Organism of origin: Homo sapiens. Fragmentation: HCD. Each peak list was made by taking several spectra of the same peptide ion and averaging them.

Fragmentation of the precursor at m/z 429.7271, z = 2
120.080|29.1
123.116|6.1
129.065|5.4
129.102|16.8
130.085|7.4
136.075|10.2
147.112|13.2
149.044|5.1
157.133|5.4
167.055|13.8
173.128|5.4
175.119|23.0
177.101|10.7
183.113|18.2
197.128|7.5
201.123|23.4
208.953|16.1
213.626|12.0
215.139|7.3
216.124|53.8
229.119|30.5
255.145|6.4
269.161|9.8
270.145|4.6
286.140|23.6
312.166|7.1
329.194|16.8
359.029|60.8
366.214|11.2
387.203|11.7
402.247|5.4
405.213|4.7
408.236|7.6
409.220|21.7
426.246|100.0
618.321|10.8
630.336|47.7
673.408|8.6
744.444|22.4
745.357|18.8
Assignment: LDGFPPGR [high, 99%]
PTMs: none; Monoisotopic mass: 857.4396 Da; Share of listed intensity explained: 50%; Bonds covered: 6 of 7; Protein: Extracellular matrix protein 1 (ECM1, Q16610); Protein's organism: Homo sapiens
Assignments: imm(F) 120.080, y1 175.119, a2 201.123, y4 2+ 213.626, b2 229.119, b3 286.140, y3-NH3 312.166, y3 329.194, y4-H2O 408.236, y4-NH3 409.220, y4 426.246, y6 630.336, y7 745.357